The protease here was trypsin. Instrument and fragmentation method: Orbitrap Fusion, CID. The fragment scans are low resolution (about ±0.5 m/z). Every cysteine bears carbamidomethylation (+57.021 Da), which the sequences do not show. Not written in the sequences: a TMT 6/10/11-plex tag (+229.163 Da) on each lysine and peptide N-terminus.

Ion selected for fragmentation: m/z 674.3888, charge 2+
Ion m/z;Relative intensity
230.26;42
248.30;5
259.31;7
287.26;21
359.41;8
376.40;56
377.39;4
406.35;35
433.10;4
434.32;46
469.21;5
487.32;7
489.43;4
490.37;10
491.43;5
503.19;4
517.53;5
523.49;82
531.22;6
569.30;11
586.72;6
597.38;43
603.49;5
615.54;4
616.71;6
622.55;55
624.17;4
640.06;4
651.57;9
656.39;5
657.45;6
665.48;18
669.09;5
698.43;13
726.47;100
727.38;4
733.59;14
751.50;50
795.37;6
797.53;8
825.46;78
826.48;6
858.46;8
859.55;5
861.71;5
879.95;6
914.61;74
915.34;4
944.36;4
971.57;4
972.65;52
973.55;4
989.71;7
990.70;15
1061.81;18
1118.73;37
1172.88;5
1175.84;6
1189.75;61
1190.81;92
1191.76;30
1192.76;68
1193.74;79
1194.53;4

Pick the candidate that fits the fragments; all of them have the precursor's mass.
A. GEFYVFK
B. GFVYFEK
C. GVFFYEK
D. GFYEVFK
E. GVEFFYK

D fits best. Count of matched b and y ions: 9 for A, 7 for B, 5 for C, 13 for D and 5 for E.

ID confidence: 0.99
Peak identities:
b4 726.47
y2 523.49
b5 825.46
y5 914.61
y1 376.40
y3 622.55
b6 972.65
y4 751.50
b2 434.32
b3 597.38
a2 406.35
b1 287.26
y6 1061.81
parent-18(2+) 665.48
y4-18 733.59
a4 698.43
a3 569.30
y1-17 359.41
a5 797.53
a1 259.31
b5 iso1 826.48
b6 iso1 973.55
y1 iso1 377.39
b4 iso1 727.38